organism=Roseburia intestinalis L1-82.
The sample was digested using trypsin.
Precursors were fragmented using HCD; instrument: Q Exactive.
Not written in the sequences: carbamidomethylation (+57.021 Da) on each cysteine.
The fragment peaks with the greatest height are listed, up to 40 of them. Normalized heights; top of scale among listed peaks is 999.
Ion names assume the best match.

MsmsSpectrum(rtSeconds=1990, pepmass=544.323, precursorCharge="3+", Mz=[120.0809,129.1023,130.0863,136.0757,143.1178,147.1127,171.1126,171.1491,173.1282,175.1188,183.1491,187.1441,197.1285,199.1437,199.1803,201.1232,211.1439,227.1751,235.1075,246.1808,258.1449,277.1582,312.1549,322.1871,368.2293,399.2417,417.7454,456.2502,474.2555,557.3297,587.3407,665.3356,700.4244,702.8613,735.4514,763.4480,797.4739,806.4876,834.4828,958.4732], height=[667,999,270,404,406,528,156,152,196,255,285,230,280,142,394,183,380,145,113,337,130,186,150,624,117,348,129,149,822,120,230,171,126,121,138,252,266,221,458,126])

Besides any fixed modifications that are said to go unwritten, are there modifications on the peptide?
No modification to report.

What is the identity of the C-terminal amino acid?
The residue is lysine (K).

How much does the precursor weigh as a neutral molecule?
The expression (m/z − 1.00728) × 3 evaluates to 1629.947 Da.

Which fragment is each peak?
129.1023: y1-H2O
474.2555: y4
147.1127: y1
834.4828: b8
143.1178: a2
399.2417: y7++
130.0863: y1-NH3
797.4739: y7
763.4480: b7
587.3407: y5
806.4876: a8
277.1582: b5++
171.1126: b2
735.4514: a7
258.1449: y2-H2O
417.7454: b8++
700.4244: y6

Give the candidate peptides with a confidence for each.
GIERPPLAPLIPTEK, secure

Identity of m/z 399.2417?
m/z 399.2417: y7++, the last 7 residues (PLIPTEK), charge 2+.

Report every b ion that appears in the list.
b2, b5, b7 and b8.